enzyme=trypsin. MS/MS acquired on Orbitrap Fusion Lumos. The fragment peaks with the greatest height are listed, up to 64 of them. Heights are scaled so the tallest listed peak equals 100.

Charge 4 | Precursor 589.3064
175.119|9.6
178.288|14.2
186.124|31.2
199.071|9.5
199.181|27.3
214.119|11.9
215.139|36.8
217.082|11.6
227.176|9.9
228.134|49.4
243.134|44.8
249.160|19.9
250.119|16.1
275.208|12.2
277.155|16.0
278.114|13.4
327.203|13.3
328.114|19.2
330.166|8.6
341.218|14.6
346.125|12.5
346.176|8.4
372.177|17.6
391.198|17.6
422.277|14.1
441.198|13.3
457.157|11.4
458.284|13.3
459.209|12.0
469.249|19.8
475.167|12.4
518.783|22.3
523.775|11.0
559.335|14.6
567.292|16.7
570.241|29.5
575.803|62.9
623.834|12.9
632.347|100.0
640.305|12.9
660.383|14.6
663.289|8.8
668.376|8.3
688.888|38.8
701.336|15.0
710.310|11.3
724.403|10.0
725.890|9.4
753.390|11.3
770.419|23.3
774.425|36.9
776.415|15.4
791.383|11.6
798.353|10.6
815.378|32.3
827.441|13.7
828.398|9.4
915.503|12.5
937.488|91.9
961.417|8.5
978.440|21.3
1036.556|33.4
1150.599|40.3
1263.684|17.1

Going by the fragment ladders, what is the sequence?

The precursor's neutral mass is 2353.196 Da, given m/z 589.3064 and charge 4+.

Starting from water plus a proton (19.018), the y series reads from the C-terminus:
y2 275.208: +256.190 = a mass that would fit K + K
y3 422.277: +147.069 = F
y4 559.335: +137.058 = H
y5 660.383: +101.048 = T
y6 774.425: +114.042 = N
y7 937.488: +163.063 = Y
y8 1036.556: +99.068 = V
y9 1150.599: +114.043 = N
y10 1263.684: +113.085 = L/I
Difference between MH+ and the last y ion: 1090.52 = a gap of unknown composition

b series, reading in from the N-terminus, initial value a proton (1.007):
b2 243.134: +242.127 = perhaps E + L/I, or K + N (order unknown)
b3 372.177: +129.043 = E
b4 459.209: +87.032 = S
b6 701.336: +242.127 = perhaps E + L/I, or K + N (order unknown)
b7 815.378: +114.042 = N
b8 978.440: +163.062 = Y

Given the precursor mass, the b ion at 978.440 and the y ion at 1263.684 break bonds that are 113.09 apart: L/I

Result: [242.127]ES[242.127]NYLLNVYNTHF[256.190], incomplete where a mass is shown. L stands for leucine or isoleucine, which have the same mass.

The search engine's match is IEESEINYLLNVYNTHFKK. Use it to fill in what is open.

242.127 = IE (calculated 242.127)
242.127 = EI (calculated 242.127)
256.190 = KK (calculated 256.190)
The whole peptide comes to 2353.195 Da, against 2353.196 measured.

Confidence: 0.99
Annotated peaks: 632.347 (y10 2+); 937.488 (y7); 575.803 (y9 2+); 228.134 (int(IN)); 243.134 (b2); 1150.599 (y9); 688.888 (y11 2+); 774.425 (y6); 215.139 (a2); 1036.556 (y8); 815.378 (b7); 186.124 (int(NV-CO)); 570.241 (b5-H2O); 199.181 (int(LL-CO)); 770.419 (y12 2+); 518.783 (y8 2+); 978.440 (b8); 249.160 (int(YL-CO)); 469.249 (y7 2+); 328.114 (int(EES-H2O)); 372.177 (b3); 391.198 (int(INY)); 1263.684 (y10); 567.292 (y9-NH3 2+); 250.119 (int(NY-CO)); 277.155 (int(YL)); 701.336 (b6); 660.383 (y5); 341.218 (int(LLN)); 559.335 (y4); 422.277 (y3); 827.441 (y13 2+); 278.114 (int(NY)); 327.203 (int(LNV)); 441.198 (b4-H2O); 623.834 (y10-NH3 2+); 346.125 (int(EES)); 475.167 (int(EESE)); 275.208 (y2); 459.209 (b4); 214.119 (int(NV)); 217.082 (int(ES)); 798.353 (b7-NH3); 227.176 (int(LL)); 199.071 (int(ES-H2O)); 330.166 (int(SEI)); 961.417 (b8-NH3)